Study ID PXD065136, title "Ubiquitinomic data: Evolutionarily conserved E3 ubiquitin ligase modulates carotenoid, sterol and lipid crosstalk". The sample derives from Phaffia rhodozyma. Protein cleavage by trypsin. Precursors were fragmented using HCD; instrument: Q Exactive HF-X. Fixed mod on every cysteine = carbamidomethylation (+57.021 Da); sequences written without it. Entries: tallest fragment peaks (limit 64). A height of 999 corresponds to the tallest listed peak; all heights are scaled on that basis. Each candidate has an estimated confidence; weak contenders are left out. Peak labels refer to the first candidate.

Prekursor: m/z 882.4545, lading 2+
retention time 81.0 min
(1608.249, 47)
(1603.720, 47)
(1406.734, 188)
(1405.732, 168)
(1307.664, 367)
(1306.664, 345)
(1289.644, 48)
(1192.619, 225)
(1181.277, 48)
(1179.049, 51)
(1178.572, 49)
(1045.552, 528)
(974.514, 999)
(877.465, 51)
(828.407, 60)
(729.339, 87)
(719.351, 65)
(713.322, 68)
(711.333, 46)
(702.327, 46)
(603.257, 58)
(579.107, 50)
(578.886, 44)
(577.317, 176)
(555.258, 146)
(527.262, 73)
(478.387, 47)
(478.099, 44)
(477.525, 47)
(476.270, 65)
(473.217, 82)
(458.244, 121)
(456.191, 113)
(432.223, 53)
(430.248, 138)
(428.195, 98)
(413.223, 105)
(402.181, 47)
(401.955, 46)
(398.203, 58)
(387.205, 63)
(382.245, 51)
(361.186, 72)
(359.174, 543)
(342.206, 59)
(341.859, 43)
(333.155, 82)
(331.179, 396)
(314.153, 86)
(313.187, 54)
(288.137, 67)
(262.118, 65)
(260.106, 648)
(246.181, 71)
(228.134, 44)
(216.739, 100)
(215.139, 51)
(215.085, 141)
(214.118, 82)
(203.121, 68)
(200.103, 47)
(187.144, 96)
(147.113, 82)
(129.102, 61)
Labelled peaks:
147.113  y1 +K
246.181  y2 +V
476.270  y4 +TE
577.317  y5 +T
877.465  y8 +SNV
974.514  y9 +P
1045.552  y10 +A
1192.619  y11 +F
1306.664  y12 +N
1405.732  y13 +V
260.106  b3 +AGM
359.174  b4 +V
458.244  b5 +V
719.351  b7 +NF
129.102  y1-H2O
1289.644  y12-NH3
555.258  b6-NH3
702.327  b7-NH3
331.179  a4
430.248  a5
214.118  int VN
262.118  int NF
288.137  int GMV
313.187  int VVN
333.155  int NFA
361.186  int VNF
387.205  int GMVV
398.203  int PSNV
432.223  int VNFA
1307.664  y12 isotope
1406.734  y13 isotope
Proposed peptide: AGMVVNFAPSNVTTEVK [99%]
Modifications: none; Calculated mass: 1762.8924 Da; Error: +1.2 ppm; Explained intensity: 74%; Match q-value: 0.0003; Order taken from the database: A1-M3, S10-V12, T14-E15